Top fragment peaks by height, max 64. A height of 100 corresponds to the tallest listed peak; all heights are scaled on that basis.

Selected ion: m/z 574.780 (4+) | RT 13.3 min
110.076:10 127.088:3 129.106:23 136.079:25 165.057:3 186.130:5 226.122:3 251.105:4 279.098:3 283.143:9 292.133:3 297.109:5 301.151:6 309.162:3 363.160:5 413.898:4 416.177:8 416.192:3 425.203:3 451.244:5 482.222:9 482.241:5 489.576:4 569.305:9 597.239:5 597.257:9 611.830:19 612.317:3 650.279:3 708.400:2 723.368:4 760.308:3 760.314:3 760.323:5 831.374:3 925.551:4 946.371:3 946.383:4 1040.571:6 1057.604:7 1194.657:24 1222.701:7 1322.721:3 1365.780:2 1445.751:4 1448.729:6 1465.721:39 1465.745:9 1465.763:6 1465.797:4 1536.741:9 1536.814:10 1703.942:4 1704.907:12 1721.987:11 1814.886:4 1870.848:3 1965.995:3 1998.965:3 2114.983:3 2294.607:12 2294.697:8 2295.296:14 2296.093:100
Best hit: GPDGRLLRGHDQYAYDGKDY - 90%
PTMs: none
Elemental formula: C100H146N30O33
Bond coverage: 7 of 19
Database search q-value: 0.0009
Protein: HLA class I histocompatibility antigen, B alpha chain (HLA-B, P01889)
Organism: Homo sapiens
Measured neutral mass: 2295.091 Da
Annotated peaks:
ion	m/z
precursor	2296.093
b(13)	1465.721
b(14)	1536.741
y(4)	482.222
y(5)	597.257
y(7)²⁺	416.177
b(13)-NH3	1448.729
y(2)	297.109
b(16)	1814.886
b(19)	2114.983
a(2)	127.088
y(2)-H2O	279.098
y(3)	425.203
y(6)	760.314
y(7)	831.374

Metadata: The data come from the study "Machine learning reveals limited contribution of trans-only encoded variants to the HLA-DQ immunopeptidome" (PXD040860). The sample was prepared from Homo sapiens. Sample details: run type: fraction series; strain: IHW09100; material: HLA-homozygous B lymphoblastoid cells; medium: RPMI with 15% fetal bovine serum and sodium pyruvate; extract: HLA-DQ-bound peptides (SPVL3 antibody affinity eluate); fraction: RP-HPLC fraction 19. The peptides were analyzed without enzymatic digestion. Which instrument? TripleTOF 5600.